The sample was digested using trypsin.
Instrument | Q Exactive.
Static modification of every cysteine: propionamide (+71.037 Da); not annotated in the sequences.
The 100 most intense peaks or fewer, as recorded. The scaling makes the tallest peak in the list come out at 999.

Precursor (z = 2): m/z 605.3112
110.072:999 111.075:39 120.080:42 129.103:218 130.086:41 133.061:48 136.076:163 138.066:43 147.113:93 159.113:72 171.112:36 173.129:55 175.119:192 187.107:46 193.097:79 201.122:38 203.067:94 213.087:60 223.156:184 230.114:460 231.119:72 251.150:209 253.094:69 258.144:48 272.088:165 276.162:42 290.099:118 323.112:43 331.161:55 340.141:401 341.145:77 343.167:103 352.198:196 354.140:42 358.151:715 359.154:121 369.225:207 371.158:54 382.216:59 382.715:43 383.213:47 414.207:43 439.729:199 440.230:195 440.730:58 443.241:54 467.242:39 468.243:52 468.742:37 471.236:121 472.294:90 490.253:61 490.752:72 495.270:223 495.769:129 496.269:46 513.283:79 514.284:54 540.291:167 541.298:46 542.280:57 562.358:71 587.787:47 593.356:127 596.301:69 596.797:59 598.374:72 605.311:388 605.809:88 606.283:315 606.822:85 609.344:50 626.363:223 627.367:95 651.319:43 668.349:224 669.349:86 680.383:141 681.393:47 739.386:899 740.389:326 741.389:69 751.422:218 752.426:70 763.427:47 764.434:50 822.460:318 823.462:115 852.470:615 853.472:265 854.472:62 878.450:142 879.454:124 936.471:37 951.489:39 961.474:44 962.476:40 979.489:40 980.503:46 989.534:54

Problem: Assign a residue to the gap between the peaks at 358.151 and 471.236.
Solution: Gap of 113.085 observed, consistent with residue mass 113.084 for leucine or isoleucine (L/I).

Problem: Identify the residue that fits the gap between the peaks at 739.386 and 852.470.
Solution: Subtraction gives 113.084, which matches the residue mass of leucine or isoleucine (L/I) (113.084).

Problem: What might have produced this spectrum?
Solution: GYHLAQGNPPR [99%]

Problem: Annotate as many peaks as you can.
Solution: 110.072 is immonium H; 111.075 is immonium H M+1; 136.076 is immonium Y; 175.119 is y1; 193.097 is a2; 223.156 is int. HL-CO; 251.150 is int. HL; 340.141 is b3-H2O; 341.145 is b3-H2O M+1; 352.198 is y3-NH3; 358.151 is b3; 359.154 is b3 M+1; 369.225 is y3; 443.241 is a4; 471.236 is b4; 495.270 is y9++; 495.769 is y9++ M+1; 496.269 is y9++ M+2; 540.291 is y5; 541.298 is y5 M+1; 596.301 is parent-H2O++; 596.797 is parent-H2O++ M+1; 605.311 is parent++; 605.809 is parent++ M+1; 651.319 is y6-NH3; 668.349 is y6; 669.349 is y6 M+1; 739.386 is y7; 740.389 is y7 M+1; 741.389 is y7 M+2; 852.470 is y8; 853.472 is y8 M+1; 854.472 is y8 M+2; 989.534 is y9

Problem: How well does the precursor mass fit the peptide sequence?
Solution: theoretical_mz=605.3098; error=+2.3 ppm.

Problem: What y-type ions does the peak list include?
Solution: y1, y3, y5, y6, y7, y8 and y9.